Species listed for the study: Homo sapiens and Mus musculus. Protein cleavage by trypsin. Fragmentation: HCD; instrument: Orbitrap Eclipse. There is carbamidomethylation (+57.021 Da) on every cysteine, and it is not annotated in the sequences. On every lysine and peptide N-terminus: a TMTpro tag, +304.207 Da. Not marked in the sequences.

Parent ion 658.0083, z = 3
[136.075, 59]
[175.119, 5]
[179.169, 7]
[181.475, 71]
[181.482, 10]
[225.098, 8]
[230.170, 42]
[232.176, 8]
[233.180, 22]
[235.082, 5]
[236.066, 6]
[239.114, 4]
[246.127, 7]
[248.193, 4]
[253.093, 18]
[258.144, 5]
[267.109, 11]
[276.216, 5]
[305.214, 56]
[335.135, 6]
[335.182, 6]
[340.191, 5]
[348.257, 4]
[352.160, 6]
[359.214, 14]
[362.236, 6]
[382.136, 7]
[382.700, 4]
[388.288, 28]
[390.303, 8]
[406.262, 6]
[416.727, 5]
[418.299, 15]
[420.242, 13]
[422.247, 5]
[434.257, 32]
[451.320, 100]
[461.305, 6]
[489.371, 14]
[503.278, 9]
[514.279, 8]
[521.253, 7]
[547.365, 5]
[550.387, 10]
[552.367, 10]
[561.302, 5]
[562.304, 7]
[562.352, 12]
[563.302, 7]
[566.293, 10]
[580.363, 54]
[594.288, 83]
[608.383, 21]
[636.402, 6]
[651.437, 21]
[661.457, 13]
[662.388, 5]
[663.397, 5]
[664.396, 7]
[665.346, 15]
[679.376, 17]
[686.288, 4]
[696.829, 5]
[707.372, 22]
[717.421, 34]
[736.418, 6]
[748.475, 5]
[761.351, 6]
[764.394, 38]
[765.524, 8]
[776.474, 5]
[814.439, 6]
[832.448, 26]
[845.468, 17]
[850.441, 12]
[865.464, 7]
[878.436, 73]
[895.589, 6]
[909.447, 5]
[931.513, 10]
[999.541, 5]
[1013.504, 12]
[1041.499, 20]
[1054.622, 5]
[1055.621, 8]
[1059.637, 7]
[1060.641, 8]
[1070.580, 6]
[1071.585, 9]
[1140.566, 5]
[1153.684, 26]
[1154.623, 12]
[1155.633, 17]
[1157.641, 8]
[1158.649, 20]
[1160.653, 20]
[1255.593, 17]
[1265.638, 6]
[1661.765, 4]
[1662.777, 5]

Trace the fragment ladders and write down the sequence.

The precursor ion at m/z 658.0083 carries charge 3+, so its neutral mass is 1971.003 Da.

y ladder, read from the C-terminal end, beginning with water plus a proton (19.018):
y1 451.320: +432.302 = K(+304.21)
y2 580.363: +129.043 = E
y3 717.421: +137.058 = H
y4 832.448: +115.027 = D
y5 931.513: +99.065 = V
y? 1265.638: +334.125 = a gap, not read here
Beyond the last y ion, up to the whole peptide (MH+): 706.37 = a gap, not read here

The b ions, taken from the N-terminus, build up from a proton (1.007):
b1 434.257: +433.250 = E with the terminal +304.21
b2 594.288: +160.031 = C(+57.02)
b3 707.372: +113.084 = L/I
b4 764.394: +57.022 = G
b5 878.436: +114.042 = N
b6 1041.499: +163.063 = Y
b7 1140.566: +99.067 = V
b8 1255.593: +115.027 = D
Subtracting water and the last b ion from MH+: 698.41 = a gap, not read here

The sequence assigned to this spectrum is ECIGNYVDHEK, and its computed mass is 1971.002 Da. Caveat: nothing in these steps tells L from I.

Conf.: firm, 99%
Annotated peaks: {"136.075": "imm. Y", "225.098": "internal DH-CO", "239.114": "internal HE-CO", "253.093": "internal DH", "267.109": "internal HE", "305.214": "tag ion", "335.135": "internal GNY", "352.160": "internal VDH", "359.214": "y3^2+", "382.136": "internal DHE", "406.262": "a1", "416.727": "y4^2+", "434.257": "b1", "451.320": "y1", "562.352": "y2-H2O", "566.293": "a2", "580.363": "y2", "594.288": "b2", "679.376": "a3", "696.829": "b9^2+", "707.372": "b3", "717.421": "y3", "761.351": "b10^2+", "764.394": "b4", "814.439": "y4-H2O", "832.448": "y4", "850.441": "a5", "878.436": "b5", "931.513": "y5", "1013.504": "a6", "1041.499": "b6", "1140.566": "b7", "1255.593": "b8", "1265.638": "y8"}